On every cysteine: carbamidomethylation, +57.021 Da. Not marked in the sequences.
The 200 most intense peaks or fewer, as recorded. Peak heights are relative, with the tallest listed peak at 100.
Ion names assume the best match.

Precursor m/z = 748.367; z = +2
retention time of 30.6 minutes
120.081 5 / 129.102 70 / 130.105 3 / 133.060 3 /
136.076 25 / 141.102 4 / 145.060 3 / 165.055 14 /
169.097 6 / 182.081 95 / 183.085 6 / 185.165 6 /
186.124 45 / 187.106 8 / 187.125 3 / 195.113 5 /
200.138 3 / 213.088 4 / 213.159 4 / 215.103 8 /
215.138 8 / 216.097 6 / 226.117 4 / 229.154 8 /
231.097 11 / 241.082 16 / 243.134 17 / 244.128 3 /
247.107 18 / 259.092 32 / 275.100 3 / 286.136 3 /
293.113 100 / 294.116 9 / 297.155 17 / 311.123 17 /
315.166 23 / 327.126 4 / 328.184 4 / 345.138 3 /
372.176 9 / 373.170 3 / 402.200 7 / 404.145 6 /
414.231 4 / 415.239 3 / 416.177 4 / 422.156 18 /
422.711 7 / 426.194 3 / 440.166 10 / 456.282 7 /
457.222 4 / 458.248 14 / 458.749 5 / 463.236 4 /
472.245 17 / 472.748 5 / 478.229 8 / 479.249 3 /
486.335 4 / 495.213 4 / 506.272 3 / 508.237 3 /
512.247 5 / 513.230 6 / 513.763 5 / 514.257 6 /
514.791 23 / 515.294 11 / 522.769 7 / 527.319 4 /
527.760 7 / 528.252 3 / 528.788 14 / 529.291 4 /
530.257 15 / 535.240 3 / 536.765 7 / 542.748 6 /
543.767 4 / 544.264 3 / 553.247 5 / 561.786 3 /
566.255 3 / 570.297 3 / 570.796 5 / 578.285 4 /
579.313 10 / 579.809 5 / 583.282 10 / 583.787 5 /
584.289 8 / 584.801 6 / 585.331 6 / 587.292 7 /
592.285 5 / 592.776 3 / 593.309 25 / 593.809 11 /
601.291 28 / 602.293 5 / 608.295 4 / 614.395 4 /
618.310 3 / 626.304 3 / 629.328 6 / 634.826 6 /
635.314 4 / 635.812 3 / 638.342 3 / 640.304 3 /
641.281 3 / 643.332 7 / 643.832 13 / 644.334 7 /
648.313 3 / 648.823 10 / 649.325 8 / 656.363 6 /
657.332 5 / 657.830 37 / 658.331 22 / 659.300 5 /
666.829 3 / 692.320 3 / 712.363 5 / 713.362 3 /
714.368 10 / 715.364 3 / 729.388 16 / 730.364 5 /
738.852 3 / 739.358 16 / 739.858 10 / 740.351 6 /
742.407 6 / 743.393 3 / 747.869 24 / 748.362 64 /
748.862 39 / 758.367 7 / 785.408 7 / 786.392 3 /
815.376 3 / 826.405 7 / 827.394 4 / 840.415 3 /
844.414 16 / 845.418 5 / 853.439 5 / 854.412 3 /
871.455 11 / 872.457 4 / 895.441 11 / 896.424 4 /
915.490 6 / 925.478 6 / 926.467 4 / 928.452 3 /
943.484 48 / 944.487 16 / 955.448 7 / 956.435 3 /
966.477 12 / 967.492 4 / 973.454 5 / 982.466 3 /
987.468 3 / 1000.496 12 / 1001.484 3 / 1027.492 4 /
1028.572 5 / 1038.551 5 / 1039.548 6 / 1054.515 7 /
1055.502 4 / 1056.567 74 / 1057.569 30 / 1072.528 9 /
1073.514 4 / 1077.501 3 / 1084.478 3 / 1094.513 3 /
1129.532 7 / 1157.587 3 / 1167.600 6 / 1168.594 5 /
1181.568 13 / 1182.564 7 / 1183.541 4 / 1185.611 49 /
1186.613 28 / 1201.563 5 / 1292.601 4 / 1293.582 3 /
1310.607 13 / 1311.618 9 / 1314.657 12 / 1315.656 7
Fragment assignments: 182.081 -> y1 +Y | 311.123 -> y2 +E | 440.166 -> y3 +E | 553.247 -> y4 +I | 895.441 -> y7 +KDV | 966.477 -> y8 +A | 1181.568 -> y10 +SQ | 1310.607 -> y11 +E | 186.124 -> b2 +GK | 315.166 -> b3 +E | 402.200 -> b4 +S | 530.257 -> b5 +Q | 601.291 -> b6 +A | 729.388 -> b7 +K | 844.414 -> b8 +D | 422.711 -> b8(2+) | 943.484 -> b9 +V | 472.245 -> b9(2+) | 1056.567 -> b10 +I | 528.788 -> b10(2+) | 1185.611 -> b11 +E | 593.309 -> b11(2+) | 1314.657 -> b12 +E | 657.830 -> b12(2+) | 293.113 -> y2-H2O | 422.156 -> y3-H2O | 535.240 -> y4-H2O | 1077.501 -> y9-NH3 | 1292.601 -> y11-H2O | 1293.582 -> y11-NH3 | 169.097 -> b2-NH3 | 297.155 -> b3-H2O | 512.247 -> b5-H2O | 513.230 -> b5-NH3 | 583.282 -> b6-H2O | 712.363 -> b7-NH3 | 826.405 -> b8-H2O | 827.394 -> b8-NH3 | 925.478 -> b9-H2O | 463.236 -> b9-H2O(2+) | 1038.551 -> b10-H2O | 1039.548 -> b10-NH3 | 1167.600 -> b11-H2O | 584.801 -> b11-NH3(2+) | 648.823 -> b12-H2O(2+) | 915.490 -> a9 | 1028.572 -> a10 | 739.358 -> prec-H2O(2+) | 748.362 -> prec(2+) | 185.165 -> int. VI-CO | 187.106 -> int. DV-CO | 200.138 -> int. AK | 213.159 -> int. VI | 215.103 -> int. DV | 215.138 -> int. IE-CO | 216.097 -> int. SQ | 231.097 -> int. EE-CO | 241.082 -> int. EE-H2O | 243.134 -> int. IE | 244.128 -> int. KD | 259.092 -> int. EE | 328.184 -> int. DVI | 345.138 -> int. ESQ | 372.176 -> int. IEE | 416.177 -> int. ESQA | 456.282 -> int. KDVI | 136.076 -> Imm-Y | 183.085 -> y1 iso1 | 187.125 -> b2 iso1 | 294.116 -> y2-H2O iso1 | 472.748 -> b9(2+) iso1 | 529.291 -> b10(2+) iso1 | 584.289 -> b6-H2O iso1 | 593.809 -> b11(2+) iso1 | 602.293 -> b6 iso1 | 649.325 -> b12-H2O(2+) iso1 | 658.331 -> b12(2+) iso1 | 713.362 -> b7-NH3 iso1 | 739.858 -> prec-H2O(2+) iso1 | 748.862 -> prec(2+) iso1 | 845.418 -> b8 iso1 | 944.487 -> b9 iso1 | 1057.569 -> b10 iso1 | 1168.594 -> b11-H2O iso1 | 1182.564 -> y10 iso1 | 1186.613 -> b11 iso1 | 1311.618 -> y11 iso1 | 1315.656 -> b12 iso1
Top candidate: GKESQAKDVIEEY [high, 99%]
Mods: none
Monoisotopic mass: 1494.7202 Da
Cleavages seen: 11 of 12
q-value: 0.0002
Protein: Small ribosomal subunit protein eS12 (RPS12, P25398)
Position in protein: 115-127

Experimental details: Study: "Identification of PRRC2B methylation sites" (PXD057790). Origin (species): Homo sapiens. Digestion was done with chymotrypsin. Measured on Q Exactive (HCD).